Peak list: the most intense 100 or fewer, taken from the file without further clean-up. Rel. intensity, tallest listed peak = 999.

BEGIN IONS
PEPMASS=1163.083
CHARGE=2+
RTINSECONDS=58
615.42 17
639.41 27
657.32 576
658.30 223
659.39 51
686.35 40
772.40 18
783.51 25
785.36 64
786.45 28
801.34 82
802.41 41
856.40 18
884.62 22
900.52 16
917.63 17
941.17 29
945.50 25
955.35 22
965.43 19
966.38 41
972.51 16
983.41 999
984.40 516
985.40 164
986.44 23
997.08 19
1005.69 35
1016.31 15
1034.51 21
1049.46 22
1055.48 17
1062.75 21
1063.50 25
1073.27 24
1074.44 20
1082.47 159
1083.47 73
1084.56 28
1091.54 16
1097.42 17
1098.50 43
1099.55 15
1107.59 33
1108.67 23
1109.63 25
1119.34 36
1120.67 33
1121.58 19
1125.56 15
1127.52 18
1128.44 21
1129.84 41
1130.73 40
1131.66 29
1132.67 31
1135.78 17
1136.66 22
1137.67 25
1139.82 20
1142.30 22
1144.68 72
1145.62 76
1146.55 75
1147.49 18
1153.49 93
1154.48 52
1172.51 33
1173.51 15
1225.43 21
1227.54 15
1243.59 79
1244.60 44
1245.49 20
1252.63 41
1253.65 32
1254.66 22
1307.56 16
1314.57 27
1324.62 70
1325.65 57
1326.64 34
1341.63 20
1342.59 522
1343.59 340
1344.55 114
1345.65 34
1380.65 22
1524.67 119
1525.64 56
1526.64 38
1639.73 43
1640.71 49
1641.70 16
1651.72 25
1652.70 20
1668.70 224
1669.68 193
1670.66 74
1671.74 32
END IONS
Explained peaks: 983.41 = y9, 657.32 = y6, 1342.59 = b13, 984.40 = y9 iso1, 1343.59 = b13 iso1, 1668.70 = b16, 1669.68 = b16 iso1, 1082.47 = y10, 1524.67 = y15, 1153.49 = y11, 801.34 = b7, 1243.59 = b12, 1083.47 = y10 iso1, 1324.62 = b13-H2O, 1525.64 = y15 iso1, 1640.71 = a16, 1244.60 = b12 iso1, 1639.73 = y16, 1252.63 = y12, 966.38 = y9-NH3, 802.41 = b7 iso1, 686.35 = b6, 1172.51 = b11, 1253.65 = y12 iso1, 1314.57 = a13, 1651.72 = b16-NH3, 945.50 = b9, 1380.65 = y13, 1225.43 = b12-H2O, 1652.70 = b16-NH3 iso1, 1173.51 = b11 iso1
Possible identities: {"SLDELKDGSQVAVPNDPTNLGR": "99%"}
PTMs: none
Backbone bonds with an ion: 8 of 21
Neutral mass: 2324.151 Da
Stretches of unproven order: S1-K6, G8-S9, P14-D16, P17-R22

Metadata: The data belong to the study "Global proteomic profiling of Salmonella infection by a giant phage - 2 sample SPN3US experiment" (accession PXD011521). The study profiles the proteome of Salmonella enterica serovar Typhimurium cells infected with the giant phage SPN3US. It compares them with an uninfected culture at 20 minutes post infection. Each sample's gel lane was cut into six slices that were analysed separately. The protease used was trypsin. The data come from LTQ Orbitrap Velos. Expect fragment mass errors of up to 0.5 m/z.